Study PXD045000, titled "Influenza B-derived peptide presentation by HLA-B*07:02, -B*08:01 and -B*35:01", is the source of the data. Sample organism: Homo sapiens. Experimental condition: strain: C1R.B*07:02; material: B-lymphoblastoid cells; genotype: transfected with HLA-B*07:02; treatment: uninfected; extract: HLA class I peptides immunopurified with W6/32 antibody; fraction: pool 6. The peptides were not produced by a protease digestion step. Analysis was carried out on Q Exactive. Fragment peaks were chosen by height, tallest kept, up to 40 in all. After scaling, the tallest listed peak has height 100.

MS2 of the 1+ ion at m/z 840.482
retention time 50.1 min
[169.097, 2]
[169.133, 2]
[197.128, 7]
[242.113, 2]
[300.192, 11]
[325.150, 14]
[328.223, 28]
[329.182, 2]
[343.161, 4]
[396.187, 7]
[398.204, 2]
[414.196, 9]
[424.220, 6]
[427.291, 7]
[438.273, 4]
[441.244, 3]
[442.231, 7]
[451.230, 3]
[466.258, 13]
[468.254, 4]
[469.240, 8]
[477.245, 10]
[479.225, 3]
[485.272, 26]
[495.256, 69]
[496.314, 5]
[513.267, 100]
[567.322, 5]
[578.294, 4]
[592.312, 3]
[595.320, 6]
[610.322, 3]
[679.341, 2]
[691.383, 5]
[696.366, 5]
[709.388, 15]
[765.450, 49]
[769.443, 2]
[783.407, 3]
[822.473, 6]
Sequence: APSGTVPVL
Estimated probability: 50%
Also possible: DGVAAVPVL (confidence 50%)
More than one sequence is compatible with the scan.
Neutral mass: 839.475 Da
Peak annotations (top candidate): b6 = 513.267; b6-18 = 495.256; y3 = 328.223; a6 = 485.272; b8 = 709.388; b5 = 414.196; VP internal = 197.128; b5-18 = 396.187; PSGTV internal = 442.231; y4 = 427.291; parent-18 = 822.473; b8-18 = 691.383; PSGT internal = 343.161; b7-18 = 592.312; b7 = 610.322; PSG internal = 242.113; VP-28 internal = 169.133; y8 = 769.443; b2 = 169.097